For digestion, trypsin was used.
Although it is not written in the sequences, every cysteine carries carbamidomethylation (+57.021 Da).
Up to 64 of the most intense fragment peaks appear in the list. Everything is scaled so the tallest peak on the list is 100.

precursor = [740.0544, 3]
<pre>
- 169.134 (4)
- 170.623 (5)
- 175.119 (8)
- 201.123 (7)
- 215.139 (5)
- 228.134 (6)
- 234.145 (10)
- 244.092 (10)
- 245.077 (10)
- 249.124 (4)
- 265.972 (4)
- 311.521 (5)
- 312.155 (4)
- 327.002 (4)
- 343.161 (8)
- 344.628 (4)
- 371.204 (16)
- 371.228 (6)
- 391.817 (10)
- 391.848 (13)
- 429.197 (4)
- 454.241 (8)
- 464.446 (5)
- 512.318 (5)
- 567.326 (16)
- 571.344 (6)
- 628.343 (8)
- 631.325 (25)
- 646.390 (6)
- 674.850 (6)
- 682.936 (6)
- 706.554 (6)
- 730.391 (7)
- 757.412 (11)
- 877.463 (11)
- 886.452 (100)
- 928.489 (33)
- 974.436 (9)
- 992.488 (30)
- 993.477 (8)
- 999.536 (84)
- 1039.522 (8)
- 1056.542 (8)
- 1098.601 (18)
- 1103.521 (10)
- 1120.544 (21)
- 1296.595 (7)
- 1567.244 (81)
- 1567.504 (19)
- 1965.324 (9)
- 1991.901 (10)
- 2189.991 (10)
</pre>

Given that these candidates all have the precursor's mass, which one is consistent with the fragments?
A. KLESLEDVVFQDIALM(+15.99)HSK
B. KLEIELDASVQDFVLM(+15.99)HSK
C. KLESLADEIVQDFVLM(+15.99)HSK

C fits best.

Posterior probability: 0.99
Fragment ions: 234.145 is y2; 371.204 is y3; 631.325 is y5; 730.391 is y6; 877.463 is y7; 992.488 is y8; 1120.544 is y9; 371.228 is b3; 571.344 is b5; 757.412 is b7; 886.452 is b8; 999.536 is b9; 1098.601 is b10; 454.241 is y4-CH4SO; 567.326 is y5-CH4SO; 928.489 is y8-CH4SO; 1056.542 is y9-CH4SO; 1103.521 is y9-NH3; 201.123 is int SL; 228.134 is int VQ; 244.092 is int QD; 245.077 is int DE; 343.161 is int VQD; 429.197 is int LADE